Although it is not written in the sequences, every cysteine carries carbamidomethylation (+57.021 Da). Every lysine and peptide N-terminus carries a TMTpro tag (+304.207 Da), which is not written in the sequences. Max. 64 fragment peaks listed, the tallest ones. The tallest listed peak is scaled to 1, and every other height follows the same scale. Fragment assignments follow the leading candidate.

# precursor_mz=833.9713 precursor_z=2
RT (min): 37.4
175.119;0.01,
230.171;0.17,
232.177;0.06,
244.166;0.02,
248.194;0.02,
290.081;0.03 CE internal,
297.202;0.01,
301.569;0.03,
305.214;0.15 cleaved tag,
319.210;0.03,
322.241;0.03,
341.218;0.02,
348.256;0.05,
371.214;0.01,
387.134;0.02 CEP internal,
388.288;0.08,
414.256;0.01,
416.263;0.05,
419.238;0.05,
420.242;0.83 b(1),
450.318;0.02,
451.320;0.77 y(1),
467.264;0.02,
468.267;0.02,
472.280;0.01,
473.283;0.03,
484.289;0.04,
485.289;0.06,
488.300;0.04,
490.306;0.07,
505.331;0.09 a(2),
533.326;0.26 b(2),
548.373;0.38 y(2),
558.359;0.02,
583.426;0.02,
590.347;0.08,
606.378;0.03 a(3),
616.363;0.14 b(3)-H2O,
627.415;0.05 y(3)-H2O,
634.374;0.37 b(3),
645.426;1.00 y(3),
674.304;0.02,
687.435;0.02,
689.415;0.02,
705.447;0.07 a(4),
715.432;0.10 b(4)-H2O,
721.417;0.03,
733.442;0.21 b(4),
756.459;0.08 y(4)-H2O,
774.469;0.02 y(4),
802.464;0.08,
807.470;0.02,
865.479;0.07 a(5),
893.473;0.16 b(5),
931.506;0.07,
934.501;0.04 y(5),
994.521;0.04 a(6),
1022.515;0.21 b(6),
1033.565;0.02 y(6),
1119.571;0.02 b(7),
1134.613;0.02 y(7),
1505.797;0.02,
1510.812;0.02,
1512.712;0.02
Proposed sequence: DITVCEPPK
Probability correct: 50%
Other possibilities: DLTVCEPPK [50%]

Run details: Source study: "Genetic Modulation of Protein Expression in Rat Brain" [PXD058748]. The sample is from Rattus norvegicus. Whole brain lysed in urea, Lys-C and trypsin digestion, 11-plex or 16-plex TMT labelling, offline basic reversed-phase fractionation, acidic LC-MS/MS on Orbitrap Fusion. Conditions of this sample: material: whole brain. Proteins were proteolysed with trypsin. Fragmentation was carried out by HCD, with Orbitrap Fusion as the instrument.